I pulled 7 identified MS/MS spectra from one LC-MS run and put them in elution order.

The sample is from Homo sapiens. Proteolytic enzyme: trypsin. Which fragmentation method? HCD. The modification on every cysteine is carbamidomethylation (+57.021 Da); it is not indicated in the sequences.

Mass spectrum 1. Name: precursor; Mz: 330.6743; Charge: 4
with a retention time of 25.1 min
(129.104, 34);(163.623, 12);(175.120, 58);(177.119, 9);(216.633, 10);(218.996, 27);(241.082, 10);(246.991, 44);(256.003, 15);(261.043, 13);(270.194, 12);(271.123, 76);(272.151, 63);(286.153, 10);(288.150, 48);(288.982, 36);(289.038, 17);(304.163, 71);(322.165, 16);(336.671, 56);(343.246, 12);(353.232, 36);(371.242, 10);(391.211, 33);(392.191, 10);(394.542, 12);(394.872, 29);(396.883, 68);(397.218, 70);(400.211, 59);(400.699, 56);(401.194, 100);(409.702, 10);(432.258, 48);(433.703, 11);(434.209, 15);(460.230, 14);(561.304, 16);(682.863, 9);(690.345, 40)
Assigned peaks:
y1	175.120
y3++	216.633
RL internal	270.194
b2-NH3	271.123
y4-H2O++	272.151
y2-H2O	286.153
b2	288.150
y2	304.163
y5-H2O++	336.671
RLT-H2O internal	353.232
RLT internal	371.242
y9+++	396.883
y9+++ isotope	397.218
y6-H2O++	400.699
y6-NH3++	401.194
y6++	409.702
y3	432.258
y7++	460.230
y4	561.304
y5	690.345
Leading candidate: MRLTQEEKER, very strong, 99%
Share of listed intensity explained: 67%

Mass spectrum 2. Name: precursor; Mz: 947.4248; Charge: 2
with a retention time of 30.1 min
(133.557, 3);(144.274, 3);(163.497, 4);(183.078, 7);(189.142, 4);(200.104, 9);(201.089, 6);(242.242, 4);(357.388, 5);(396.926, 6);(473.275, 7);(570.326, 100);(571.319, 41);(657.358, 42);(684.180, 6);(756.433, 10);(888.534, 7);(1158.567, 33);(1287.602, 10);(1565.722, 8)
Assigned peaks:
b2-NH3	183.078
b2	200.104
y4	473.275
y5	570.326
y6	657.358
y7	756.433
y11	1158.567
y12	1287.602
y14	1565.722
Leading candidate: AQEN[Deamidated]YEGSEEVSPPQTK, strong, 85%; or AQ[Deamidated]ENYEGSEEVSPPQTK, very weak, 15%
Too few site-determining ions to place the modification firmly.
Share of listed intensity explained: 72%

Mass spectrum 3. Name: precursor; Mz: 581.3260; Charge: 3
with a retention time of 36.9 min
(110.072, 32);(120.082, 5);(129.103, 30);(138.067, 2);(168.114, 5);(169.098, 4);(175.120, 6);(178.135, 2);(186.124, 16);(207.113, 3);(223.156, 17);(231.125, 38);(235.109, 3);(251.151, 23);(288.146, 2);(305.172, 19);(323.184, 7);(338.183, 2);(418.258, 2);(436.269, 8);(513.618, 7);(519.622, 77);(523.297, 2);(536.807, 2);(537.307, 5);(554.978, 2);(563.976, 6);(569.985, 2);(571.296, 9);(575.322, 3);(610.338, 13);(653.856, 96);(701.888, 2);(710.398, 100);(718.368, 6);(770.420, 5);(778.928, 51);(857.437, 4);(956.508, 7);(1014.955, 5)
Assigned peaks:
imm H	110.072
imm F	120.082
b2-H2O	168.114
b2-NH3	169.098
y1	175.120
b2	186.124
SF-CO internal	207.113
HL-CO internal	223.156
SF internal	235.109
HL internal	251.151
b3-H2O	305.172
b3	323.184
HLS internal	338.183
b4-H2O	418.258
b4	436.269
y13+++	519.622
b5	523.297
y9++	536.807
y5	571.296
parent-H2O+++	575.322
y10++	610.338
y11++	653.856
y12-NH3++	701.888
y12++	710.398
y6	718.368
y13-NH3++	770.420
y13++	778.928
y7-NH3	857.437
y8-NH3	956.508
Leading candidate: GKHLSFVVRFPNQGR, very strong, 99%
Share of listed intensity explained: 84%

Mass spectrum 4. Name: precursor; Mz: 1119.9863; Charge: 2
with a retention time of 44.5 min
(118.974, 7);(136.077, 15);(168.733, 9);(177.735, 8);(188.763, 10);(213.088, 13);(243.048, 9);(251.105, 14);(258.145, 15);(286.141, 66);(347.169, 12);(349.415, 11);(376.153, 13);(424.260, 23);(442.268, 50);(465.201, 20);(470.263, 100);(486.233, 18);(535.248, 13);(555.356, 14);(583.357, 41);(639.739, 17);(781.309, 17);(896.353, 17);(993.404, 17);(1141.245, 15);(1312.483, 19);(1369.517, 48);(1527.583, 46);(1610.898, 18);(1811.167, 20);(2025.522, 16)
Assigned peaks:
a3	258.145
b3	286.141
a5	442.268
b5	470.263
y7	781.309
y12	1312.483
y13	1369.517
y15	1527.583
Leading candidate: N[Deamidated]GILAIEGTGSDVDDDMSGDEK, strong, 90%
Share of listed intensity explained: 49%

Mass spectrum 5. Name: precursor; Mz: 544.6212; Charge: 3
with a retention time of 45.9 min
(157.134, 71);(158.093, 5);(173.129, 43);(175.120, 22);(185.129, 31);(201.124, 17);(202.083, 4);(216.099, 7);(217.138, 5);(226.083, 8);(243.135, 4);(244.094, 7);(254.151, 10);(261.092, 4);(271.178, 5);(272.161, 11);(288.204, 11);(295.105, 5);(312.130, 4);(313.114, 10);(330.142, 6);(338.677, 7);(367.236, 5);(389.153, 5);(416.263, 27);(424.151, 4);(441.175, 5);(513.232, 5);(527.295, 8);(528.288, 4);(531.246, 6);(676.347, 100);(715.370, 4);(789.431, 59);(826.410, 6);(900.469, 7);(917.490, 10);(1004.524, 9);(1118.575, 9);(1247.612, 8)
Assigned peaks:
a2	157.134
y1-NH3	158.093
LS-CO internal	173.129
y1	175.120
b2	185.129
LS internal	201.124
NS internal	202.083
SQ internal	216.099
EN-H2O internal	226.083
IE internal	243.135
EN internal	244.094
b3-H2O	254.151
ME internal	261.092
y2-NH3	271.178
b3	272.161
y2	288.204
NSQ-H2O internal	312.130
NSQ internal	330.142
y5++	338.677
b4-H2O	367.236
MEQ internal	389.153
y3	416.263
y4-H2O	527.295
y5	676.347
b7	715.370
y6	789.431
y7-NH3	900.469
y7	917.490
y8	1004.524
y9	1118.575
y10	1247.612
Leading candidate: ALSIENSQLMEQLR, very strong, 99%
Share of listed intensity explained: 91%

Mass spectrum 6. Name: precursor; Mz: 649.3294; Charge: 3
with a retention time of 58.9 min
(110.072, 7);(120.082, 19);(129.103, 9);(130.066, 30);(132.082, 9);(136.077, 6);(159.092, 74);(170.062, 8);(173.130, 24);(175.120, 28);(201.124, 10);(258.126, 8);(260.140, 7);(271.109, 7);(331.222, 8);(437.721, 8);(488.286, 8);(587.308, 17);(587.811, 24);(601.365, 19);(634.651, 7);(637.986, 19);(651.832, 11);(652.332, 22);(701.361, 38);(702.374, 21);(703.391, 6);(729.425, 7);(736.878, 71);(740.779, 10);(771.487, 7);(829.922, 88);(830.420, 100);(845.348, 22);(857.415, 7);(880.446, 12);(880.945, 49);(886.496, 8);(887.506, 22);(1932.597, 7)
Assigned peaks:
imm W	159.092
y1	175.120
WA internal	258.126
a2	260.140
y2	331.222
y7++	437.721
y9++	587.308
y9++ isotope	587.811
y10++	651.832
y11++	701.361
y12++	736.878
y13++	829.922
y13++ isotope	830.420
y7-NH3	857.415
y14++	880.446
Leading candidate: WTWAVEWLGDELERR, strong, 90%
Share of listed intensity explained: 58%

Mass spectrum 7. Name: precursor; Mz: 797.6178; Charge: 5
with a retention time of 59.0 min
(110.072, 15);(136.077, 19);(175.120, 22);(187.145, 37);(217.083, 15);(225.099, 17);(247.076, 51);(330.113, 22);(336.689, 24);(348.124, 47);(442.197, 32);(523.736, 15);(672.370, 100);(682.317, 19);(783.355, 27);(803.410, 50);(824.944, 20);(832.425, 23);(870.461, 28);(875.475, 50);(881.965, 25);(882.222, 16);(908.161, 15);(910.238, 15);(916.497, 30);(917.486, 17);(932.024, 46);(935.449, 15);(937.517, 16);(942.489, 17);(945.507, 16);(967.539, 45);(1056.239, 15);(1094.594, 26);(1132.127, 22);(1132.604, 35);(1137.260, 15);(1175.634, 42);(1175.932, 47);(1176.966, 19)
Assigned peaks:
imm H	110.072
imm Y	136.077
y1	175.120
DT internal	217.083
b2	247.076
b3-H2O	330.113
y6++	336.689
b3	348.124
y6	672.370
y7	803.410
y14++	824.944
y15++	875.475
y8	916.497
y16++	932.024
y17++	967.539
y20++	1132.127
b29+++	1137.260
Leading candidate: MDTIDQDDELIRYISELAITTRPHQIIMPSAIER, strong, 90%
Share of listed intensity explained: 53%